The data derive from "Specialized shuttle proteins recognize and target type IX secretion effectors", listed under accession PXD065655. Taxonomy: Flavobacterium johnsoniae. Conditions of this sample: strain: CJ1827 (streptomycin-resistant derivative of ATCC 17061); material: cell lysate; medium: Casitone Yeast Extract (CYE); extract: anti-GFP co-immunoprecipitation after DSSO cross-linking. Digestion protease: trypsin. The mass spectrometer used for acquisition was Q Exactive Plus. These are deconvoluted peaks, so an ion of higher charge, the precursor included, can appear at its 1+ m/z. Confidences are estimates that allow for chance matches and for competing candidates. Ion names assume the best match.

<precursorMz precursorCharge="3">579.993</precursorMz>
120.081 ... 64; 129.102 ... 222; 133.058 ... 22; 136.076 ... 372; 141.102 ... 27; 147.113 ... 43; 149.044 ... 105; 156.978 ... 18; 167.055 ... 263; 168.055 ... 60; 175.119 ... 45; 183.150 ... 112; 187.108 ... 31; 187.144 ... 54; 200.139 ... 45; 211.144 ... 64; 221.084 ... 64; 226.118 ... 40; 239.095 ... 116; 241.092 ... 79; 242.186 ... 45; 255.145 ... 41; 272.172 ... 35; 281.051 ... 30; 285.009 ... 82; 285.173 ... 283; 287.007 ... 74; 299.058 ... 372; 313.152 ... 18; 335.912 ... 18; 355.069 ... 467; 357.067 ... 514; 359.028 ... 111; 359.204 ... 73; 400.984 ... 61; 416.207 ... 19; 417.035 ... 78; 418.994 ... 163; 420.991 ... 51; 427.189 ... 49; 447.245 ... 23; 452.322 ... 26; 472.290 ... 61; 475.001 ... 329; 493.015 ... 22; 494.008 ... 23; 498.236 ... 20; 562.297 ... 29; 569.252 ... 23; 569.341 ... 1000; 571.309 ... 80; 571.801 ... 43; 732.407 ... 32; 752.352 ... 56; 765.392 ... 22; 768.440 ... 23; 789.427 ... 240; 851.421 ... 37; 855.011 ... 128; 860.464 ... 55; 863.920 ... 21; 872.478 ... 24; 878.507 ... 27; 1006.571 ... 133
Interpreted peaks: y1 +R 175.119 | y2 +P 272.172 | y3 +S 359.204 | y4 +L 472.290 | y5 +P 569.341 | y5 2+ 285.173 | y6 +Y 732.407 | y7 +G 789.427 | y8 +A 860.464 | b2 +KI 242.186 | b4 +PI 452.322 | b9 878.507 | b11 +AG 1006.571 | y2-NH3 255.145 | int PAG 226.118 | int PAGS 313.152 | imm(Y) 136.076
Suggested sequence: KIPIPAGSNAGYPLSPR
P(correct): 99%
PTMs: none
Bond coverage: 10 of 16
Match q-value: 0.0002
From protein: prolyl oligopeptidase (SAMN05444388_102614, A0A1M5JMP6)
Taxon: Flavobacterium johnsoniae
Observed mass: 1736.957 Da
Order taken from the database: K1-I2, P3-I4, P5-N9